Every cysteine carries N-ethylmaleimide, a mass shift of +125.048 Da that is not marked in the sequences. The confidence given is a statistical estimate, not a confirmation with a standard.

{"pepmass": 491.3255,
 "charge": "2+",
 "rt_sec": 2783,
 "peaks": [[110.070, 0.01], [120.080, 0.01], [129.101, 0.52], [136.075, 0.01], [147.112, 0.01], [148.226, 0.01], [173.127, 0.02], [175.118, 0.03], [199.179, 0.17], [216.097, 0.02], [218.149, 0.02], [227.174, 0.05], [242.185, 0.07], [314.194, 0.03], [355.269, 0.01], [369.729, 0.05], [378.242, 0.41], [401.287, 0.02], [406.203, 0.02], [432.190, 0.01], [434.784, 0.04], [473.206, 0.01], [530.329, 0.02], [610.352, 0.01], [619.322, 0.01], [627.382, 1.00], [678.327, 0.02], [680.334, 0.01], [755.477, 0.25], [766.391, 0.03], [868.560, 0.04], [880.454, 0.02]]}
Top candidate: LKLIEPLR
Match probability: 70%
Not ruled out: another sequence or form, 30%
Observed mass: 980.636 Da
Peak identities: 175.12 y1, 199.18 internal LI-CO, 227.17 internal LI, 242.19 b2, 314.19 y5 2+, 355.27 b3, 434.78 y7 2+, 610.35 y5-NH3, 627.38 y5, 868.56 y7

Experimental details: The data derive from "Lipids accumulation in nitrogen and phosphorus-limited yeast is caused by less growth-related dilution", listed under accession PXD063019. Organisms in this study: Yarrowia lipolytica and Rhodotorula toruloides. The proteins had been digested by trypsin. The peptide ions were fragmented by HCD.